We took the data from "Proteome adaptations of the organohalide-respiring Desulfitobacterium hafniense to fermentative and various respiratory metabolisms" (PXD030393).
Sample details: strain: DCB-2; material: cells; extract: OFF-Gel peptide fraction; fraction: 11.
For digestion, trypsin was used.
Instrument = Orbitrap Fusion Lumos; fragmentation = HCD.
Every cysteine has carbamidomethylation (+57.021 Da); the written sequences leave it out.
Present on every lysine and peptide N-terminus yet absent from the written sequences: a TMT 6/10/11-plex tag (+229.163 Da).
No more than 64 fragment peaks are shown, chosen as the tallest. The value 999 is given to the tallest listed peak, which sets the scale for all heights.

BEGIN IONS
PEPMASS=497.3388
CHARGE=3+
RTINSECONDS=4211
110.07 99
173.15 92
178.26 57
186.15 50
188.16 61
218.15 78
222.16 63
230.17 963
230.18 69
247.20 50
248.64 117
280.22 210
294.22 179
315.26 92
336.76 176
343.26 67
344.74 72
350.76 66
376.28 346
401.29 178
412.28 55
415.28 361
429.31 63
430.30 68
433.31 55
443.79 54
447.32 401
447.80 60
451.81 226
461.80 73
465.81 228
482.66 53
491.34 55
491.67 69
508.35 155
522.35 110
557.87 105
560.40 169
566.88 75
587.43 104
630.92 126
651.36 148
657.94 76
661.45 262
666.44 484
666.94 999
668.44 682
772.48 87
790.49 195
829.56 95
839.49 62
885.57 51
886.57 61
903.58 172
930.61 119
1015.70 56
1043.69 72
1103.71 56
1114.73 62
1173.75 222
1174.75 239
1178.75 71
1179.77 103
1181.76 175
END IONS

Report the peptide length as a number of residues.
The peptide is 7 residues long.

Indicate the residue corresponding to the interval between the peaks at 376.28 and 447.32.
With a residue mass of 71.04, alanine (A) matches the gap of 71.04.

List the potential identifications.
KIETIAK
Conf.: 99%

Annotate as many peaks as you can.
230.17 tag ion
294.22 b_1^2
350.76 b_2^2
376.28 y_1
415.28 b_3^2
429.31 y_2-H2O
447.32 y_2
465.81 b_4^2
491.34 p-H2O^3
491.67 p-H2O^3 M+1
522.35 b_5^2
557.87 b_6^2
560.40 y_3
587.43 b_1
661.45 y_4
772.48 y_5-H2O
790.49 y_5
829.56 b_3
885.57 y_6-H2O
903.58 y_6
930.61 b_4
1015.70 a_5
1043.69 b_5
1114.73 b_6

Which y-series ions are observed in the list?
y1, y2, y3, y4, y5 and y6.

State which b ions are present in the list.
b1, b2, b3, b4, b5 and b6.

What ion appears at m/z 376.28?
m/z 376.28: y_1, the last residue (K), charge 1+.

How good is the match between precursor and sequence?
The calculated m/z is 497.3355, so the error is +6.5 ppm.